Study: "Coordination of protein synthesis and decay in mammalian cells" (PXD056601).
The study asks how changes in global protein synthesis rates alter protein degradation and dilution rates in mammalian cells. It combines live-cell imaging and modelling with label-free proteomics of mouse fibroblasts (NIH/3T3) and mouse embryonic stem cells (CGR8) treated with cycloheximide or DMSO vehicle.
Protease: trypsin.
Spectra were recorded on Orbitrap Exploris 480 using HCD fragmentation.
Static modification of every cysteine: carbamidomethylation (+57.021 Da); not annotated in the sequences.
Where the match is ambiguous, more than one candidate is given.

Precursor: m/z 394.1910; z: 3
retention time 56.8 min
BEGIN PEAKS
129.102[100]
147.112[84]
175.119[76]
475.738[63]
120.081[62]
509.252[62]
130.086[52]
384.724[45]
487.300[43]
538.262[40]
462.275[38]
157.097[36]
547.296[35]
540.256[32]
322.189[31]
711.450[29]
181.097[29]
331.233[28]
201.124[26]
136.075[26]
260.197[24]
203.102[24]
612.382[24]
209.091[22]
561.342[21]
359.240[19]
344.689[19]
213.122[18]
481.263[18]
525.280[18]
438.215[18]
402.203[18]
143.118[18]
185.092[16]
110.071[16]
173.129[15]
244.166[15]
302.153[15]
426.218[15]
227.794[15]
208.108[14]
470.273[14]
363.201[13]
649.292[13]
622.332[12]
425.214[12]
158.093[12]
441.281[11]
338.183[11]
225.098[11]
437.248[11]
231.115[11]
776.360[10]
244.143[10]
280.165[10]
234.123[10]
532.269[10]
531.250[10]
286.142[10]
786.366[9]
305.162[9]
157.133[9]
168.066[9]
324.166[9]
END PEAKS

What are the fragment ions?
y1 175.119
y7++ 475.738
imm F 120.081
y8++ 540.256
a2 203.102
y5++ 344.689
y6++ 402.203
b5 649.292
y1-NH3 158.093
y4 532.269
y8-H2O++ 531.250
y6-NH3 786.366

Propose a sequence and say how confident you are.
TEFDRELDR, 99%

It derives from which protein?
Hexokinase-1 (Hk1, P17710), residues 331 to 339.